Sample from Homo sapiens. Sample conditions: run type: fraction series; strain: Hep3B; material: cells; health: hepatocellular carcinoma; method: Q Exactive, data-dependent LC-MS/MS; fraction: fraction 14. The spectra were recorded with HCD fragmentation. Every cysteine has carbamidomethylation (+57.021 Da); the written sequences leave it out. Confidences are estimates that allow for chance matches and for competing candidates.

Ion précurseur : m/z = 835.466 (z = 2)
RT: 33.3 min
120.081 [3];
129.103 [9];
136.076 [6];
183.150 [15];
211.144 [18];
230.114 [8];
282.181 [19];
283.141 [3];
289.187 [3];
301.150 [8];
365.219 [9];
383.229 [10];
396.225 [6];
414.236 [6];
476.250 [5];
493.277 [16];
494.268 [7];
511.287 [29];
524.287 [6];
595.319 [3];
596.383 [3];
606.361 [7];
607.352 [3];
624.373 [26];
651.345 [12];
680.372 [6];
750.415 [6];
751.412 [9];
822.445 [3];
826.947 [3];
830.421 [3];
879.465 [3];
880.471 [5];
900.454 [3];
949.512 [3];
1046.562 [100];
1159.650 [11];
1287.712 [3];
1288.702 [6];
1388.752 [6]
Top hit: PLATQIPQAVGAAYAAK 0.99
Mods: none
Formula: C76H124N20O22
Bonds covered: 9 of 16
Source protein: 2-oxoisovalerate dehydrogenase subunit alpha, mitochondrial (BCKDHA, P12694)
Precursor neutral mass: 1668.917 Da
Order not fixed by the main ion series: P1-L2, Q8-A9, G11-Y14, A15-K17
Peak annotations:
y1-H2O 129.103
imm(Y) 136.076
a2 183.150
b2 211.144
TQ internal 230.114
b3 282.181
ATQ-H2O internal 283.141
y3 289.187
ATQ internal 301.150
b4-H2O 365.219
b4 383.229
PQAV internal 396.225
LATQ internal 414.236
b5-H2O 493.277
b5 511.287
b6-H2O 606.361
b6 624.373
y7 651.345
y8 750.415
precursor-NH3++ 826.947
y10 949.512
y11 1046.562
y12 1159.650
y13 1287.712
y14 1388.752